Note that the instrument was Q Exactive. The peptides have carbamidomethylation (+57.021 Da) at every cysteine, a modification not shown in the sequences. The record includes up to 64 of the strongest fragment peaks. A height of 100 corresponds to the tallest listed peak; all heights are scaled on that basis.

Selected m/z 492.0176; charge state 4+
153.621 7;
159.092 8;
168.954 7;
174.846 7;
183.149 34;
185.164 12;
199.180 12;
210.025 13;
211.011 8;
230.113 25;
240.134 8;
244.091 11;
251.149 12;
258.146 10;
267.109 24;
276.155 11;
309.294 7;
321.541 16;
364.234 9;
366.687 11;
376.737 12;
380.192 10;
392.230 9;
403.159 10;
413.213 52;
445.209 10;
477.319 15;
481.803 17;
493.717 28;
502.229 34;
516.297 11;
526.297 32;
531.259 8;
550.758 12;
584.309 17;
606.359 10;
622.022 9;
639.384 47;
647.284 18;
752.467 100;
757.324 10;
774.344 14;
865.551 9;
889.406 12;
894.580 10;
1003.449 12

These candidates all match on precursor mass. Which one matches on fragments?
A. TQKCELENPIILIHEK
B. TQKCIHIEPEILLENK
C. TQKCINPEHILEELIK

It is A, TQKCELENPIILIHEK.

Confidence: 0.99
Peak assignments:
b2 230.113
int EN 244.091
int IH 251.149
y2-H2O 258.146
int HE 267.109
y2 276.155
y8+++ 321.541
int LIH 364.234
y6++ 376.737
int IHE 380.192
int CEL 403.159
y3 413.213
b7++ 445.209
int ILIH 477.319
y8++ 481.803
b8-NH3++ 493.717
b8++ 502.229
y4 526.297
int KCEL 531.259
b9++ 550.758
y5 639.384
b5 647.284
y6 752.467
y7 865.551
b7 889.406
b8 1003.449